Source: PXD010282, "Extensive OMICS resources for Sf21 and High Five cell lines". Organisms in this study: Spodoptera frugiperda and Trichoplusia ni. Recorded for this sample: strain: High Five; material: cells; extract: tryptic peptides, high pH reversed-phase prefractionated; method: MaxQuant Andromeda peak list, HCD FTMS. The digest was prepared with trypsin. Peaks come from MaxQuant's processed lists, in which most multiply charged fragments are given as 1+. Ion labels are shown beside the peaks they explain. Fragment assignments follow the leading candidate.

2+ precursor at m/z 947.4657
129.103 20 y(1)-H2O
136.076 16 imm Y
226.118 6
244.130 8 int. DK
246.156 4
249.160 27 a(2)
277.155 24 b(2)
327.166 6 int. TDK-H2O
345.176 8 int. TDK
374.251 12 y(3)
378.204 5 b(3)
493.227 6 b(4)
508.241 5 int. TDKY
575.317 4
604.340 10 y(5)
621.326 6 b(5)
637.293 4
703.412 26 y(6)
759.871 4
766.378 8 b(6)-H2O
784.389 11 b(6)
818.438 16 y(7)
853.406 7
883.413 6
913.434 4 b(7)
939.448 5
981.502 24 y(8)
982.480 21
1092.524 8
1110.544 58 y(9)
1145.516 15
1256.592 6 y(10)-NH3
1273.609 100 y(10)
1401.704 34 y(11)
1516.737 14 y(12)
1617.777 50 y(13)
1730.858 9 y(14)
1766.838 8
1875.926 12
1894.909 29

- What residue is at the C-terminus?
  Residue: lysine (K).

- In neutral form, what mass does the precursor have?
  1892.917 Da, from (m/z − 1.00728) × 2.

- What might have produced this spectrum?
  YLTDKYEYDVTEARK (confidence 0.99)